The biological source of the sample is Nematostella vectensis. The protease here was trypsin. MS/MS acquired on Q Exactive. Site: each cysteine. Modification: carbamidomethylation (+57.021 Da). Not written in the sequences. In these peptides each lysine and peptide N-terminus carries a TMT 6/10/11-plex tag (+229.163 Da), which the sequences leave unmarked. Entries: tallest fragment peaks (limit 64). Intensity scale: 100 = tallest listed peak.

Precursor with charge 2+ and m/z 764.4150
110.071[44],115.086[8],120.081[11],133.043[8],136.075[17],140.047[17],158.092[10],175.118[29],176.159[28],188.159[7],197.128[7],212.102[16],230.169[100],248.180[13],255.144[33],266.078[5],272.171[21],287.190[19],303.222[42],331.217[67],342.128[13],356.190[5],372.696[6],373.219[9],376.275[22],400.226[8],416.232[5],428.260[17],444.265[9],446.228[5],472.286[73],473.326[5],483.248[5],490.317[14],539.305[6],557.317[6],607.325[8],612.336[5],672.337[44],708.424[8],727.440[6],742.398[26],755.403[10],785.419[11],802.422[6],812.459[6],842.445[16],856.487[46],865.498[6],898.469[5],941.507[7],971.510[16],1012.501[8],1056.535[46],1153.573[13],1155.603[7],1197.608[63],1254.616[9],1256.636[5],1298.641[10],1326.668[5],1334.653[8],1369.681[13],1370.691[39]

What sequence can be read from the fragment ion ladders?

Precursor m/z 764.4150, charge 2+, neutral mass 1526.815 Da.

For the y series, read from the C-terminus and start from water plus a proton (19.018):
y1 175.118: +156.100 = R
y2 272.171: +97.053 = P
y3 373.219: +101.048 = T
y4 472.286: +99.067 = V
y? 856.487: +384.201 = a gap that this step does not resolve
y? 971.510: +115.023 = D
y? 1197.608: +226.098 = a gap that may be E + P (this step gives no order)
Subtracting the last y ion from MH+: 330.21 = T with the terminal +229.16

The b series is read from the N-terminus and starts from a proton (1.007):
b1 331.217: +330.210 = T with the terminal +229.16
b3 557.317: +226.100 = a gap that may be E + P (this step gives no order)
b4 672.337: +115.020 = D
b5 785.419: +113.082 = L/I
b6 842.445: +57.026 = G
b7 941.507: +99.062 = V
b8 1056.535: +115.028 = D
b9 1155.603: +99.068 = V
The last b ion falls 354.21 short of MH+ minus water, which corresponds to a gap that this step does not resolve

These steps get as far as T{226.100}DLGVDVTPR, leaving the gaps open. Mass does not tell L from I, so L stands for either.

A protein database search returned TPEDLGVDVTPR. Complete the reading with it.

226.100: PE, 226.095 by calculation
Whole peptide: calculated 1526.814 Da, measured 1526.815.

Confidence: 0.99
Fragment assignments:
ion	m/z
y1+	175.118
y2+	272.171
y3+	373.219
y4+	472.286
y8+	856.487
y9+	971.510
y11+	1197.608
b1+	331.217
b3+	557.317
b4+	672.337
b5+	785.419
b6+	842.445
b7+	941.507
b8+	1056.535
b9+	1155.603
y1-NH3+	158.092
y2-NH3+	255.144
y3-NH3+	356.190
b3-H2O+	539.305
a1+	303.222
parent-H2O++	755.403
internal PED	342.128
intact tag	230.169